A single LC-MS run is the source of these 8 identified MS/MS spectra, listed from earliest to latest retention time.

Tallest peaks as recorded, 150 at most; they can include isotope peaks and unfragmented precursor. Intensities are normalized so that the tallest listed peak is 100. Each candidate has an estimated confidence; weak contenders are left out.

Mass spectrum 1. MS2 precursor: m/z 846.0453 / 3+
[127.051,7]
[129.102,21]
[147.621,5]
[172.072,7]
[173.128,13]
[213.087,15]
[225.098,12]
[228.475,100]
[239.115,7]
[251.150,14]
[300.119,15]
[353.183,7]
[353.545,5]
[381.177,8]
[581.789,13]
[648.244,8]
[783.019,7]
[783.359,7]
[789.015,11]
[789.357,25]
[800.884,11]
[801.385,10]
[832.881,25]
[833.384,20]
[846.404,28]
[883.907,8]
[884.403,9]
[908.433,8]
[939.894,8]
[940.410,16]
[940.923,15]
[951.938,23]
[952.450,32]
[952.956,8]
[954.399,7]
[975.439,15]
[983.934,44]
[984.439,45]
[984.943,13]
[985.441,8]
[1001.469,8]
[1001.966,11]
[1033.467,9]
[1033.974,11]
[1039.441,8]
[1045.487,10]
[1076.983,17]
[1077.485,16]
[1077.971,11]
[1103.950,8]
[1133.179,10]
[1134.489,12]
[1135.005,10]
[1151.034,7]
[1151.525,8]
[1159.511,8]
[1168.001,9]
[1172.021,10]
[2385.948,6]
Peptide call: GNPDSVSNTPEM[Oxidation]EQRETTSSTPR
ID confidence: 90%
Also possible: none
Molecular formula: C99H162N32O44S; Calculated monoisotopic mass: 2535.1143 Da; Bond coverage: 8 of 22; From protein: Nuclear valosin-containing protein-like (NVL, O15381)
Identified fragments: 172.072 = b2 | 581.789 = y10^2 | 789.015 = y21^3 | 832.881 = y14^2 | 833.384 = y14^2 13C | 940.410 = y16^2 | 951.938 = y17-CH4SO^2 | 975.439 = y17-NH3^2 | 983.934 = y17^2 | 984.439 = y17^2 13C | 984.943 = y17^2 13C2 | 985.441 = y17^2 13C3 | 1001.469 = y18-CH4SO^2 | 1001.966 = y18-CH4SO^2 13C | 1033.467 = y18^2 | 1033.974 = y18^2 13C | 1076.983 = y19^2 | 1077.485 = y19^2 13C | 1134.489 = y20^2

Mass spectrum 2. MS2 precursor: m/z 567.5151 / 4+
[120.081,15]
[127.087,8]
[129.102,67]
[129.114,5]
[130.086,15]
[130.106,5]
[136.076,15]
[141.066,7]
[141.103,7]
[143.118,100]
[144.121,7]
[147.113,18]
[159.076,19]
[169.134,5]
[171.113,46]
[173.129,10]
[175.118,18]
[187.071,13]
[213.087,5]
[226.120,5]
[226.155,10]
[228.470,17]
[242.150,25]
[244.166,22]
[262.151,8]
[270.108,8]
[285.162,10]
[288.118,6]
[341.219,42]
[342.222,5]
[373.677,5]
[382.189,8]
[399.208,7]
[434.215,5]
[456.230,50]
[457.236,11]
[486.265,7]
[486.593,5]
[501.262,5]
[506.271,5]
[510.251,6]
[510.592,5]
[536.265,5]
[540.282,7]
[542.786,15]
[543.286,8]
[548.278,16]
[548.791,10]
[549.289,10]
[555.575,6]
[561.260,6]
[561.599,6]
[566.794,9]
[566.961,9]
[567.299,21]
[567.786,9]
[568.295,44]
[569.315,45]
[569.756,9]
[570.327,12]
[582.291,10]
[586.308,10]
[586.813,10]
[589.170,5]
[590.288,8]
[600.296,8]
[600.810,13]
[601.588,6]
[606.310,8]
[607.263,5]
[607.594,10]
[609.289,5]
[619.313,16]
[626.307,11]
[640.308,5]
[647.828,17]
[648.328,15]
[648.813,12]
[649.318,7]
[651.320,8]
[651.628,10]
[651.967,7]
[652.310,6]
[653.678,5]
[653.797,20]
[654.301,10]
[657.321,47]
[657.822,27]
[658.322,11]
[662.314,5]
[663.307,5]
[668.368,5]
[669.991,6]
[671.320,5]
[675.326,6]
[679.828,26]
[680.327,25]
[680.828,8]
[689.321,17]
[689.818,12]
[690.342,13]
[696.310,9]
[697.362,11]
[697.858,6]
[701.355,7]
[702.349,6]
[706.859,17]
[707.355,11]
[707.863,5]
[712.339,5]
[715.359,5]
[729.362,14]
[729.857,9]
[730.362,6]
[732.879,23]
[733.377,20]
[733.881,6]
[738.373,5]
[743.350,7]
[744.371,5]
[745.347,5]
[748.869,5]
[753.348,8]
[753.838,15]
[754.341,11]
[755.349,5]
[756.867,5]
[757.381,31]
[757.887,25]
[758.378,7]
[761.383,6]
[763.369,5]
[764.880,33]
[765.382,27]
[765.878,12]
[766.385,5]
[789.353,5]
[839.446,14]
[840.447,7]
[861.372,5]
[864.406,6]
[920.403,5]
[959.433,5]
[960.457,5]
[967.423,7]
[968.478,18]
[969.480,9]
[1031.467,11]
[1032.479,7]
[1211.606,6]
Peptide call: KDAPVDHLGTEHCYDSSAPPK
ID confidence: 99%
Also possible: none
Molecular formula: C97H147N27O34S; Calculated monoisotopic mass: 2266.0324 Da; Bond coverage: 12 of 20; From protein: Endonuclease III-like protein 1 (NTHL1, P78549)
Identified fragments: 129.102 = y1-H2O | 130.086 = y1-NH3 | 130.106 = y1-H2O 13C | 136.076 = Imm-Y | 147.113 = y1 | 171.113 = y3^2 | 226.120 = b2-H2O | 226.155 = y2-H2O | 244.166 = y2 | 341.219 = y3 | 342.222 = y3 13C | 373.677 = b7-NH3^2 | 382.189 = b7^2 | 434.215 = b12^3 | 582.291 = b11^2 | 586.308 = y6 | 609.289 = b6-NH3 | 626.307 = b6 | 651.628 = y18^3 | 651.967 = y18^3 13C | 696.310 = y13^2 | 701.355 = y7 | 745.347 = b7-H2O | 763.369 = b7 | 864.406 = y8 | 967.423 = y9
Another precursor seems to contribute: GIAVM[Oxidation]DKEGNVLGHSR, 3+, precursor 566.96. Ions: 175.118 = y1 | 242.150 = b3 | 262.151 = y2 | 399.208 = y3 | 456.230 = y4 | 569.315 = y5 | 839.446 = y8 | 1211.606 = y11

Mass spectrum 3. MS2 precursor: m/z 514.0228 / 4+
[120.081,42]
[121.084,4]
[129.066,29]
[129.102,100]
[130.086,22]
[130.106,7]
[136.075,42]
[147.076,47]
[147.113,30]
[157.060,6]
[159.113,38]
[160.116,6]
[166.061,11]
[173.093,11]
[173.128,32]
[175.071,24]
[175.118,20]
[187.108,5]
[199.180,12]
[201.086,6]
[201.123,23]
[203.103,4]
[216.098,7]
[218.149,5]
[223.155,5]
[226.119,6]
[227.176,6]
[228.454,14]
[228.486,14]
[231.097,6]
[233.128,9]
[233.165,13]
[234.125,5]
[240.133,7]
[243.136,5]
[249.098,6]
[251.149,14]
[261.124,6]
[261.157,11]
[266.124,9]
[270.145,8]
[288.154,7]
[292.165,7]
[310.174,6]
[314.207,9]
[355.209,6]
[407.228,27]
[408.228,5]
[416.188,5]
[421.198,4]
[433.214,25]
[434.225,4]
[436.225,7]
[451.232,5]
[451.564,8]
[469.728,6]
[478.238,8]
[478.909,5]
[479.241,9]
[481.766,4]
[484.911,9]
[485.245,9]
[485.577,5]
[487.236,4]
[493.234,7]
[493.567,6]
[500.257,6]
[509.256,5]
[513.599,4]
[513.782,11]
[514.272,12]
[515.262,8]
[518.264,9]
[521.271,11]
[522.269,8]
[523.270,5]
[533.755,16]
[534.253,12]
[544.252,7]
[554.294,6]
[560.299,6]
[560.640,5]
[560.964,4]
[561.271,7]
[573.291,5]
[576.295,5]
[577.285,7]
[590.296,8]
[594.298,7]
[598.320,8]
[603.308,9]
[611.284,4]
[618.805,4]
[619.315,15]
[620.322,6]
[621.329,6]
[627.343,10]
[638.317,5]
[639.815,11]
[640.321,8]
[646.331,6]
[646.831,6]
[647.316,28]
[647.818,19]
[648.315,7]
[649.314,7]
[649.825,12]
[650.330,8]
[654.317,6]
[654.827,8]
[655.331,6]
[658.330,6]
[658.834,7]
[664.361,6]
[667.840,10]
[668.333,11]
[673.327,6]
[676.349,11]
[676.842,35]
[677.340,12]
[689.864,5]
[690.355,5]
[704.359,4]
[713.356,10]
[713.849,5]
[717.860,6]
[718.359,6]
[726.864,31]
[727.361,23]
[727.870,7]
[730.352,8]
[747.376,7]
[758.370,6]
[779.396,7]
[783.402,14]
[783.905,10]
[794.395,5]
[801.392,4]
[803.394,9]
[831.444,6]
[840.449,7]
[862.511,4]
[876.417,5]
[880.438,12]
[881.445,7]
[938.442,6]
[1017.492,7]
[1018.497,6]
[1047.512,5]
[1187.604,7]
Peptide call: SSSLLIHQAVHTDEKPYK
ID confidence: 95%
Also possible: none
Molecular formula: C91H145N25O29; Calculated monoisotopic mass: 2052.0640 Da; Bond coverage: 13 of 17; From protein: Zinc finger protein 239 (ZNF239, Q16600)
Identified fragments: 129.102 = y1-H2O | 130.086 = y1-NH3 | 130.106 = y1-H2O 13C | 136.075 = Imm-Y | 147.076 = a2 | 147.113 = y1 | 157.060 = b2-H2O | 175.071 = b2 | 270.145 = int(SSL-H2O) | 288.154 = int(SSL) | 292.165 = y2-H2O | 310.174 = y2 | 314.207 = int(SLL) | 407.228 = y3 | 408.228 = y3 13C | 484.911 = y12^3 | 485.245 = y12^3 13C | 485.577 = y12^3 13C2 | 500.257 = y8-H2O^2 | 509.256 = y8^2 | 560.299 = y14^3 | 594.298 = y10^2 | 649.825 = y11-NH3^2 | 650.330 = y11-NH3^2 13C | 658.330 = y11^2 | 658.834 = y11^2 13C | 664.361 = y5 | 717.860 = y12-H2O^2 | 718.359 = y12-NH3^2 | 726.864 = y12^2 | 727.361 = y12^2 13C | 727.870 = y12^2 13C2 | 779.396 = y6 | 783.402 = y13^2 | 783.905 = y13^2 13C | 831.444 = y14-NH3^2 | 880.438 = y7 | 881.445 = y7 13C | 1017.492 = y8 | 1018.497 = y8 13C | 1187.604 = y10

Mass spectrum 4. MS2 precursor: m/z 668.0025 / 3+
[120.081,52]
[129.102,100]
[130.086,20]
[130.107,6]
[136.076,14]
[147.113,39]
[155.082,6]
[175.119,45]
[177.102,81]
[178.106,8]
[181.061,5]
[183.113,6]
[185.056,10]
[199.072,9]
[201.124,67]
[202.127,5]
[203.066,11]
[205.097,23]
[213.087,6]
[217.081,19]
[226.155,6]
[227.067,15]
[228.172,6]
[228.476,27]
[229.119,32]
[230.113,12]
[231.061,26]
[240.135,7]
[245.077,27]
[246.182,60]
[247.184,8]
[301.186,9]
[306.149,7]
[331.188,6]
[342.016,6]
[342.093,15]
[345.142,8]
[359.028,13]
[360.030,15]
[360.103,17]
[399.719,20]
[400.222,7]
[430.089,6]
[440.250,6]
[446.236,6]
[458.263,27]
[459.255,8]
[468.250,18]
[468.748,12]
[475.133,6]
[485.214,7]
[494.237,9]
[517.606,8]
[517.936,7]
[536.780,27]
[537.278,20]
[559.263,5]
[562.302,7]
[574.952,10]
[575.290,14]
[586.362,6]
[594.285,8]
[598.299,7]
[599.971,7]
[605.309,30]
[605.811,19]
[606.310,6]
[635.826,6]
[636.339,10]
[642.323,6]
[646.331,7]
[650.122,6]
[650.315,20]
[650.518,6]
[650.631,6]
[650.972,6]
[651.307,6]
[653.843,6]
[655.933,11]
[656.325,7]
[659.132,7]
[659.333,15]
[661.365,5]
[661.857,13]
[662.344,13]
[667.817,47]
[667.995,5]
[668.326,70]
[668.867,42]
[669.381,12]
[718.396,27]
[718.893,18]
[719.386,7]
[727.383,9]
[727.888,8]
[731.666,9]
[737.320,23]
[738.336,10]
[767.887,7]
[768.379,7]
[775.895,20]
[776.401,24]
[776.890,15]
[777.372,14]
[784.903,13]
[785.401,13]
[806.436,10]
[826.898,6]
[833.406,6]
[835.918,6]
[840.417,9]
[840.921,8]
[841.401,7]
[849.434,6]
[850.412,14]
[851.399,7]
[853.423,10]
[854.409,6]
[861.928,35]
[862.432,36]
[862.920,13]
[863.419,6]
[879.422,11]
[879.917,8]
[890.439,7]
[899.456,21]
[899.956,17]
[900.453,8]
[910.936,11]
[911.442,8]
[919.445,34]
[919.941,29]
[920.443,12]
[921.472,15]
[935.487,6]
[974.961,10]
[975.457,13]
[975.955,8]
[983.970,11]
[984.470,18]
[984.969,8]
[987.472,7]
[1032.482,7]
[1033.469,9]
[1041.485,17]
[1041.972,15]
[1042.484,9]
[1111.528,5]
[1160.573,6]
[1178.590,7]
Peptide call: GFTQDFKEKDGYKPDVK
ID confidence: 99%
Also possible: none
Molecular formula: C91H136N22O29; Calculated monoisotopic mass: 2000.9844 Da; Bond coverage: 11 of 16; From protein: U4/U6.U5 tri-snRNP-associated protein 1 (SART1, O43290)
Identified fragments: 120.081 = Imm-F | 129.102 = y1-H2O | 130.086 = y1-NH3 | 130.107 = y1-H2O 13C | 136.076 = Imm-Y | 147.113 = y1 | 177.102 = a2 | 178.106 = a2 13C | 205.097 = b2 | 228.172 = y2-H2O | 246.182 = y2 | 247.184 = y2 13C | 306.149 = b3 | 345.142 = int(TQD) | 440.250 = y4-H2O | 458.263 = y4 | 586.362 = y5 | 599.971 = y15^3 | 727.383 = y12^2 | 727.888 = y12^2 13C | 775.895 = y13-H2O^2 | 776.401 = y13-NH3^2 | 784.903 = y13^2 | 785.401 = y13^2 13C | 806.436 = y7 | 840.417 = y14-NH3^2 | 840.921 = y14-NH3^2 13C | 890.439 = y15-H2O^2 | 899.456 = y15^2 | 899.956 = y15^2 13C | 900.453 = y15^2 13C2 | 919.445 = b16-H2O^2 | 919.941 = b16-H2O^2 13C | 920.443 = b16-H2O^2 13C2 | 921.472 = y8 | 1178.590 = y10

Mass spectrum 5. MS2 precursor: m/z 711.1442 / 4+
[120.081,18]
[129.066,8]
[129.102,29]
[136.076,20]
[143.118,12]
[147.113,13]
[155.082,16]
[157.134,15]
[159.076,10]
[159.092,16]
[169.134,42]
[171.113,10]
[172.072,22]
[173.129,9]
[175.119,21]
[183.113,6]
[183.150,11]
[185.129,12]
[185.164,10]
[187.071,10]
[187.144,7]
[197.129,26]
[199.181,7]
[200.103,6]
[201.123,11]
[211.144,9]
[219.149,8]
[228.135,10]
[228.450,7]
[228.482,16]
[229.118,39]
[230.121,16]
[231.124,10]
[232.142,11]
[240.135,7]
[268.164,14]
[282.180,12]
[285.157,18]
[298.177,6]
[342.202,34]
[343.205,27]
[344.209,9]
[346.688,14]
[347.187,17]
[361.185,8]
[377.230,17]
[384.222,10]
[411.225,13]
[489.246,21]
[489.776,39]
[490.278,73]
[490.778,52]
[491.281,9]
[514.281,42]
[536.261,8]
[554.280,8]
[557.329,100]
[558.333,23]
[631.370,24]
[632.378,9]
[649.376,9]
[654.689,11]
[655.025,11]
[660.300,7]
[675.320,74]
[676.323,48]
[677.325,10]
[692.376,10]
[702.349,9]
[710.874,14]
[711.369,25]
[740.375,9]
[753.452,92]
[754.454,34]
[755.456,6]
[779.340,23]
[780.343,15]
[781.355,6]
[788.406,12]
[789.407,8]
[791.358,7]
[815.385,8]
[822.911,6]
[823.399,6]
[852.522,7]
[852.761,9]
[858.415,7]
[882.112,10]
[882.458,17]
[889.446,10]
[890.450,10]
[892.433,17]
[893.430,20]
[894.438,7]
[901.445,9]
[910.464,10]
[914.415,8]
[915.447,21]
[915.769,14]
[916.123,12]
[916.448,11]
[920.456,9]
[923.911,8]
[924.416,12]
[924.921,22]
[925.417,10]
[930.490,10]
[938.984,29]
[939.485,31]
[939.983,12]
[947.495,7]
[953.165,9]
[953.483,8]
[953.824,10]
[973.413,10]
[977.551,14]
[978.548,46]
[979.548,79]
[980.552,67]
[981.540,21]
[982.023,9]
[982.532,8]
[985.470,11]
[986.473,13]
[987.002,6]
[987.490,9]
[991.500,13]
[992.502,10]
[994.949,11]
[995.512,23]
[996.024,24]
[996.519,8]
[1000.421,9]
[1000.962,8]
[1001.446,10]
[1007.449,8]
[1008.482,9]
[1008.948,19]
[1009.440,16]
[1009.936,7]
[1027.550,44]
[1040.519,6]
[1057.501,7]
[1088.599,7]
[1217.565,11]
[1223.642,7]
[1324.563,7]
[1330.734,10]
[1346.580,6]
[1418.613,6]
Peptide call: GNIVKHPLTQELKECEGIVPVPLAEK
ID confidence: 99%
Also possible: none
Molecular formula: C127H213N33O38S; Calculated monoisotopic mass: 2840.5470 Da; Bond coverage: 13 of 25; From protein: Small ribosomal subunit protein bS6m (MRPS6, P82932)
Identified fragments: 129.102 = y1-H2O | 147.113 = y1 | 172.072 = b2 | 282.180 = int(PLA) | 285.157 = b3 | 347.187 = y3 | 377.230 = y7^2 | 384.222 = b4 | 411.225 = int(PLAE) | 557.329 = y5 | 558.333 = y5 13C | 631.370 = b6-H2O | 632.378 = b6-H2O 13C | 649.376 = b6 | 692.376 = y13^2 | 753.452 = y7 | 754.454 = y7 13C | 755.456 = y7 13C2 | 852.522 = y8 | 910.464 = b16^2 | 938.984 = b17^2 | 939.485 = b17^2 13C | 939.983 = b17^2 13C2 | 987.002 = b18-NH3^2 | 995.512 = b18^2 | 1330.734 = b12

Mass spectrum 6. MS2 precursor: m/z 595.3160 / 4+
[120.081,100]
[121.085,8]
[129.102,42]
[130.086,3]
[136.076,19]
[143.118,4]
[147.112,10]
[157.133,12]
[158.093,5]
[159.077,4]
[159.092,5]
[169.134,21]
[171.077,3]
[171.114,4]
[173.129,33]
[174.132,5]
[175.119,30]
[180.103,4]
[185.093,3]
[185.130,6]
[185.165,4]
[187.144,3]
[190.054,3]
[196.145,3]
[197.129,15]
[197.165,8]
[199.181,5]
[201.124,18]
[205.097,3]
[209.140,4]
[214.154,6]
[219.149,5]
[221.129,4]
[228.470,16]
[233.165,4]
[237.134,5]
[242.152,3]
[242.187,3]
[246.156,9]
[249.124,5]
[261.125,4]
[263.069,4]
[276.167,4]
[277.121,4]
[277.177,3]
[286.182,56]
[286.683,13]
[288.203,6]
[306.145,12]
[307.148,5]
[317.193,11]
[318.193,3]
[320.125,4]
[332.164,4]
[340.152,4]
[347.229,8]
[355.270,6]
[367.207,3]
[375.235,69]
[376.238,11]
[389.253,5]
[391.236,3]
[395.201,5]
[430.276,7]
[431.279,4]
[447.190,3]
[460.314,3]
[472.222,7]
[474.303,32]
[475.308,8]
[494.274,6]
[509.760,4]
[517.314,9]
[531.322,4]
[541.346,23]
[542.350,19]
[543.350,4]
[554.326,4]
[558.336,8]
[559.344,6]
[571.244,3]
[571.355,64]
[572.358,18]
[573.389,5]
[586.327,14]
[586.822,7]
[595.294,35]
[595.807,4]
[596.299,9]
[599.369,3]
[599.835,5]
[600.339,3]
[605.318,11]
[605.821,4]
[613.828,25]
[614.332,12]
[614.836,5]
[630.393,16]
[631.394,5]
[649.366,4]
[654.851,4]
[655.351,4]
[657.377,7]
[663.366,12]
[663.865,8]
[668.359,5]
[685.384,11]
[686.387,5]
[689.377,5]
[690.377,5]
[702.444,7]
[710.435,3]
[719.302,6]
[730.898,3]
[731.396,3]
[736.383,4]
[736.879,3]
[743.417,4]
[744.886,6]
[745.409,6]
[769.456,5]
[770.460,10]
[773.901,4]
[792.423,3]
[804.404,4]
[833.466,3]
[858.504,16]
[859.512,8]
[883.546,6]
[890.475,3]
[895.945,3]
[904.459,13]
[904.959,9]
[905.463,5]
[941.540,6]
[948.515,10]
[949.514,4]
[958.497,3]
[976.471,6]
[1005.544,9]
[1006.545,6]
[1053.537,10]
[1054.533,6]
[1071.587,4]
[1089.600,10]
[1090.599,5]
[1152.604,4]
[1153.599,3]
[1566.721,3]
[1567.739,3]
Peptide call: KILSENFGSIHVYFGDPVSLR
ID confidence: 99%
Also possible: none
Molecular formula: C110H168N28O31; Calculated monoisotopic mass: 2377.2430 Da; Bond coverage: 13 of 20; From protein: Dihydroxyacetone phosphate acyltransferase (GNPAT, O15228)
Identified fragments: 120.081 = Imm-F | 121.085 = Imm-F 13C | 136.076 = Imm-Y | 158.093 = y1-NH3 | 169.134 = b3-H2O^2 | 173.129 = int(LS-CO) | 174.132 = int(LS-CO) 13C | 175.119 = y1 | 197.129 = int(PV) | 201.124 = int(LS) | 205.097 = int(FG) | 209.140 = int(HV-CO) | 237.134 = int(HV) | 242.187 = b2 | 277.177 = y5-H2O^2 | 286.182 = y5^2 | 286.683 = y5^2 13C | 288.203 = y2 | 320.125 = int(FGD) | 355.270 = b3 | 375.235 = y3 | 376.238 = y3 13C | 395.201 = int(GSIH) | 474.303 = y4 | 475.308 = y4 13C | 605.318 = b11-NH3^2 | 605.821 = b11-NH3^2 13C | 613.828 = b11^2 | 614.332 = b11^2 13C | 614.836 = b11^2 13C2 | 654.851 = b12-NH3^2 | 655.351 = b12-NH3^2 13C | 663.366 = b12^2 | 663.865 = b12^2 13C | 668.359 = b6-NH3 | 685.384 = b6 | 686.387 = b6 13C | 736.383 = b13-NH3^2 | 736.879 = b13-NH3^2 13C | 773.901 = y14^2 | 890.475 = y8 | 895.945 = b16-NH3^2 | 904.459 = b16^2 | 904.959 = b16^2 13C | 905.463 = b16^2 13C2 | 958.497 = b9-H2O | 1053.537 = y9 | 1054.533 = y9 13C | 1071.587 = b10-H2O | 1089.600 = b10 | 1090.599 = b10 13C | 1152.604 = y10 | 1153.599 = y10 13C

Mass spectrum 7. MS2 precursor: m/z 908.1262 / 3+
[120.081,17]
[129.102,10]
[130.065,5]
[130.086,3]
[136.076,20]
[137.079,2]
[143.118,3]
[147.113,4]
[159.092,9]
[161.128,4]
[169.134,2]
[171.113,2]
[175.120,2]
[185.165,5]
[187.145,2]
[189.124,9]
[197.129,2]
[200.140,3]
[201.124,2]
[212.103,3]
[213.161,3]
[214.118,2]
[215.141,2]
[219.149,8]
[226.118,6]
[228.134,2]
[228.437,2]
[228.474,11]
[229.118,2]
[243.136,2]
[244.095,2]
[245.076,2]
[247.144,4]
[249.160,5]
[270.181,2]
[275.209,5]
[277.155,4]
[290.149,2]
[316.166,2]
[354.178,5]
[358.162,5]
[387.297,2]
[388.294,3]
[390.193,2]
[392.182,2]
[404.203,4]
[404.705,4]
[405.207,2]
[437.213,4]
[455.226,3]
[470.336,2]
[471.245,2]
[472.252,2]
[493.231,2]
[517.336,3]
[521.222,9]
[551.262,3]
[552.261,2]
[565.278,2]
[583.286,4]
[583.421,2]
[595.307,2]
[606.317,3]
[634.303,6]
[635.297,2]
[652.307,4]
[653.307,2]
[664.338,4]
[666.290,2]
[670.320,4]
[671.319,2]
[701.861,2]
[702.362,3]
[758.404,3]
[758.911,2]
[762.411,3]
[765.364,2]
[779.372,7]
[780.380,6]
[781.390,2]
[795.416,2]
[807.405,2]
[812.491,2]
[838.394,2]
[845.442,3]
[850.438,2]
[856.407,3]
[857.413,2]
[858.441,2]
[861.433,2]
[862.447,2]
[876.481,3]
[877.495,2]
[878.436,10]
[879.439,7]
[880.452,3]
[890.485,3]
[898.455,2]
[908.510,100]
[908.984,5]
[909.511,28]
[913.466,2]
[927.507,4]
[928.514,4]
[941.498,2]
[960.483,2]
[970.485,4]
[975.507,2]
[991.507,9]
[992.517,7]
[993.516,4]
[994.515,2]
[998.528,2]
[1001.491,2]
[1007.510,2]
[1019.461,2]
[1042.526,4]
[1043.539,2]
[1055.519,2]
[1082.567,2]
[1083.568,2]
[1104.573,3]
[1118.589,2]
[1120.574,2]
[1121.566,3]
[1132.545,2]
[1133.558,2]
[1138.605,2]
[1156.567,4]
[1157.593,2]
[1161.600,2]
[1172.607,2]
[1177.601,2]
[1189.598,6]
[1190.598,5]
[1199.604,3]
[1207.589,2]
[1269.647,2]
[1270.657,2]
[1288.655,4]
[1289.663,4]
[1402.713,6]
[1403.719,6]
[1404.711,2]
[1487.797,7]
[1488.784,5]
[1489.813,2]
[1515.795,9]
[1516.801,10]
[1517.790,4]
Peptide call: FVSVGPRDPSFVNIPQQTQSWYLG
ID confidence: 90%
Also possible: none
Molecular formula: C126H184N32O36; Calculated monoisotopic mass: 2721.3551 Da; Bond coverage: 8 of 23; From protein: Nuclear factor 1 A-type (NFIA, Q12857)
Identified fragments: 120.081 = Imm-F | 136.076 = Imm-Y | 137.079 = Imm-Y 13C | 159.092 = Imm-W | 171.113 = y2-H2O | 189.124 = y2 | 219.149 = a2 | 247.144 = b2 | 316.166 = b3-H2O | 354.178 = int(PQQ) | 455.226 = int(PQQT) | 583.286 = int(PQQTQ) | 595.307 = b11^2 | 670.320 = int(PQQTQS) | 671.319 = int(PQQTQS) 13C | 701.861 = b13^2 | 702.362 = b13^2 13C | 758.404 = b14^2 | 758.911 = b14^2 13C | 858.441 = b8 | 862.447 = b16-NH3^2 | 1042.526 = b10 | 1043.539 = b10 13C | 1161.600 = a11 | 1189.598 = b11 | 1190.598 = b11 13C | 1207.589 = y10 | 1270.657 = b12-H2O | 1288.655 = b12 | 1289.663 = b12 13C | 1402.713 = b13 | 1403.719 = b13 13C | 1404.711 = b13 13C2 | 1487.797 = a14 | 1515.795 = b14 | 1516.801 = b14 13C

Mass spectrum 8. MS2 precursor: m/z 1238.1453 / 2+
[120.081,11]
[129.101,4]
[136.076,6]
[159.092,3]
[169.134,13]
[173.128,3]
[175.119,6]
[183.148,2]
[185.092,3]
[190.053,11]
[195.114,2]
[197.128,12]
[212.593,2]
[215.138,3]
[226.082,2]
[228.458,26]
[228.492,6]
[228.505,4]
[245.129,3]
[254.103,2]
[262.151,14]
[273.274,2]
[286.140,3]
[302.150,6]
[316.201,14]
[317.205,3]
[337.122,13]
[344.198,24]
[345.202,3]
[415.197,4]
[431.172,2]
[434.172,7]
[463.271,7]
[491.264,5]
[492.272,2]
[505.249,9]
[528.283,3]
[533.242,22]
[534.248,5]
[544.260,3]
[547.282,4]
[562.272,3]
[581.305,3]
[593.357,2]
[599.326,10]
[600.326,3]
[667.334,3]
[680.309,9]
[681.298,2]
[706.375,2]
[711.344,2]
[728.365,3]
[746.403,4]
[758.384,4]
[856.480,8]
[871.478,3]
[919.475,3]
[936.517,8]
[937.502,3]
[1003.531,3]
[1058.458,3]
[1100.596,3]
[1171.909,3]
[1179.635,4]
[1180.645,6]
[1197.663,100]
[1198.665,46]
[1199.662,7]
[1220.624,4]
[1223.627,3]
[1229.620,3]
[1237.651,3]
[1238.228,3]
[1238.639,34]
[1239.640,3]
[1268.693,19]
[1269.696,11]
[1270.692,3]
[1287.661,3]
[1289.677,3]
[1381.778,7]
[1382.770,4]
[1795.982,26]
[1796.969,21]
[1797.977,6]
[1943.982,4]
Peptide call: [Acetyl]-M[Oxidation]FPVFPCTLLAPPFPVLGLDSR
ID confidence: 99%
Also possible: none
Molecular formula: C118H179N25O29S2; Calculated monoisotopic mass: 2474.2742 Da; Bond coverage: 13 of 21; From protein: Myc-associated zinc finger protein (MAZ, P56270)
Identified fragments: 120.081 = Imm-F | 169.134 = int(PV-CO) | 175.119 = y1 | 190.053 = b1 | 195.114 = int(PP) | 197.128 = int(PV) | 215.138 = int(TL) | 245.129 = y2-NH3 | 262.151 = y2 | 286.140 = int(GLD) | 337.122 = b2 | 344.198 = int(FPV) | 345.202 = int(FPV) 13C | 415.197 = int(PCTL) | 434.172 = b3 | 491.264 = int(FPVF) | 492.272 = int(FPVF) 13C | 505.249 = a4 | 528.283 = int(PCTLL) | 533.242 = b4 | 534.248 = b4 13C | 544.260 = int(PVFPC) | 547.282 = y5 | 599.326 = y11^2 | 680.309 = b5 | 856.480 = y8 | 1100.596 = y10 | 1179.635 = y11-H2O | 1180.645 = y11-NH3 | 1197.663 = y11 | 1198.665 = y11 13C | 1199.662 = y11 13C2 | 1229.620 = precursor-NH3^2 | 1268.693 = y12 | 1269.696 = y12 13C | 1270.692 = y12 13C2 | 1381.778 = y13 | 1382.770 = y13 13C | 1795.982 = y17

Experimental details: The sample was obtained from Homo sapiens. Digest: trypsin. Fragmentation: HCD; instrument: Orbitrap Exploris 480.